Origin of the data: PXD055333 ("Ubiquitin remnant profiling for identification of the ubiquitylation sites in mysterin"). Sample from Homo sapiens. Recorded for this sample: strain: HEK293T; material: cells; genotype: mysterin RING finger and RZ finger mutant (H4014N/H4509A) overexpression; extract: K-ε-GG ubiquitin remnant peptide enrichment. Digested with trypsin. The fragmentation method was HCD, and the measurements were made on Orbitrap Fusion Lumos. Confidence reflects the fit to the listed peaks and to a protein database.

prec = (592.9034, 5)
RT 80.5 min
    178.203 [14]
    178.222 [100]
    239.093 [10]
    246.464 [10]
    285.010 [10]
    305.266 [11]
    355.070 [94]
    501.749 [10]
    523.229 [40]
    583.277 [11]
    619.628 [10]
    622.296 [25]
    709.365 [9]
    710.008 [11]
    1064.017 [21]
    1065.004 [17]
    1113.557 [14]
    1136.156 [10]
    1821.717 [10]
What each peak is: y4 (523.229); y5 +V (622.296); b9^2+ (501.749); b10^2+ +Y (583.277); b19^2+ (1064.017); b20^2+ +V (1113.557)
Candidate: HYHGHLSAVYGLDLHPTIDVLVTC(cam)SR (60%)
Observed mass: 2959.481 Da